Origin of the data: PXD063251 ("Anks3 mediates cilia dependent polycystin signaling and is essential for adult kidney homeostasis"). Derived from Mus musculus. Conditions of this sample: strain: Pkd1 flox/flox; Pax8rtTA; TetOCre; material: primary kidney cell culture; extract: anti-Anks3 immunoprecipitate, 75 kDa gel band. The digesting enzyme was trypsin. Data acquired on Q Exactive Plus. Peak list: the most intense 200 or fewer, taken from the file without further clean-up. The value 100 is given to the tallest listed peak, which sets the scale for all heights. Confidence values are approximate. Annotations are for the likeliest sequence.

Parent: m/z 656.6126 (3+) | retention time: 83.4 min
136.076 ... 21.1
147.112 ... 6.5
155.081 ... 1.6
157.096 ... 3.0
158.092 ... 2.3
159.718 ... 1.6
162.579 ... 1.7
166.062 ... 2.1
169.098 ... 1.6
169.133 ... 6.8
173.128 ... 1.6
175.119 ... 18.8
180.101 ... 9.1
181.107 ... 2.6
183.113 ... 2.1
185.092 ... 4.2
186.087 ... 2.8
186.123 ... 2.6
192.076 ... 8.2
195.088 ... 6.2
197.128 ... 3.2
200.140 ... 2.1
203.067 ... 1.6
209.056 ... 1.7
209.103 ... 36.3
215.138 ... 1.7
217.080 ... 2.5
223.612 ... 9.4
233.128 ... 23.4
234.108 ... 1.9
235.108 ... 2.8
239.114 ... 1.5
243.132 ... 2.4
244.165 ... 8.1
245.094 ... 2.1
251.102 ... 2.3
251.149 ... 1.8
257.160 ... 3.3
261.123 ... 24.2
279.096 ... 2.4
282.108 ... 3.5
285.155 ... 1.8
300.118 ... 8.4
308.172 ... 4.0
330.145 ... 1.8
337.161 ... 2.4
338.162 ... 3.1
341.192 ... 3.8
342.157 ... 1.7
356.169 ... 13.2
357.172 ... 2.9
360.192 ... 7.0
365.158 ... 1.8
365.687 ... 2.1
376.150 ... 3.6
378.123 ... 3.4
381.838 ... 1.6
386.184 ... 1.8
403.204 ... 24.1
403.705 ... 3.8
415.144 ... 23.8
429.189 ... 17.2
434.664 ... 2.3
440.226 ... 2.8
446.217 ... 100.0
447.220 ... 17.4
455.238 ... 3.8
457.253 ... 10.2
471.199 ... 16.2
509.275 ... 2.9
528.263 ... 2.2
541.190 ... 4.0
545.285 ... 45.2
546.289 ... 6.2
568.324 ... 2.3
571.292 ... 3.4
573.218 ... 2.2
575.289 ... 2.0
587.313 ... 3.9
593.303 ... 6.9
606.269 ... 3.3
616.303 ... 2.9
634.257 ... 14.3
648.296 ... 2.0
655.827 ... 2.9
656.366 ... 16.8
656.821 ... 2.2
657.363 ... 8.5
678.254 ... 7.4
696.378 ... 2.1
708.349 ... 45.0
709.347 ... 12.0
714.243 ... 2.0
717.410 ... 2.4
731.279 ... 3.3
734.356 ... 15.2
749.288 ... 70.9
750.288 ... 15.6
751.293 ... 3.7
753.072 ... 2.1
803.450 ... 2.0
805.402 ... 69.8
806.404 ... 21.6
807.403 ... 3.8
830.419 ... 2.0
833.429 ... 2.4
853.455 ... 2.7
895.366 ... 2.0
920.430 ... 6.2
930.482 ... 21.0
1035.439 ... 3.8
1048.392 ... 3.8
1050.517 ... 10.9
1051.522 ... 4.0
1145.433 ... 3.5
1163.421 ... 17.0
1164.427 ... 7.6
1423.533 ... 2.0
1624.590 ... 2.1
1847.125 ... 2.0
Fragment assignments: 175.119 y1 +R | 446.217 y3 +PC[Propionamide] | 223.612 y3++ | 545.285 y4 +V | 708.349 y5 +Y | 805.402 y6 +P | 403.204 y6++ | 920.430 y7 +D | 209.103 b2 +AH | 356.169 b3 +F | 471.199 b4 +D | 634.257 b5 +Y | 749.288 b6 +D | 1048.392 b9 +PSD | 1163.421 b10 +D | 1423.533 b12 +PY | 158.092 y1-NH3 | 429.189 y3-NH3 | 528.263 y4-NH3 | 338.162 b3-H2O | 731.279 b6-H2O | 573.218 b10-H2O++ | 181.107 a2 | 606.269 a5 | 157.096 int(PS-CO) | 169.133 int(VP-CO) | 185.092 int(PS) | 197.128 int(VP) | 203.067 int(SD) | 233.128 int(PY-CO) | 251.102 int(DY-CO) | 261.123 int(PY) | 279.096 int(DY) | 282.108 int(DPS-H2O) | 300.118 int(DPS) | 360.192 int(PYV) | 376.150 int(YDP) | 415.144 int(DPSD) | 541.190 int(FDYD) | 136.076 imm Y | 357.172 b3 M+1 | 403.705 y6++ M+1 | 447.220 y3 M+1 | 546.289 y4 M+1 | 709.347 y5 M+1 | 750.288 b6 M+1 | 751.293 b6 M+2 | 806.404 y6 M+1 | 807.403 y6 M+2 | 1164.427 b10 M+1
Ranked matches: {"AHFDYDPSDDPYVPC[Propionamide]R": "favoured"}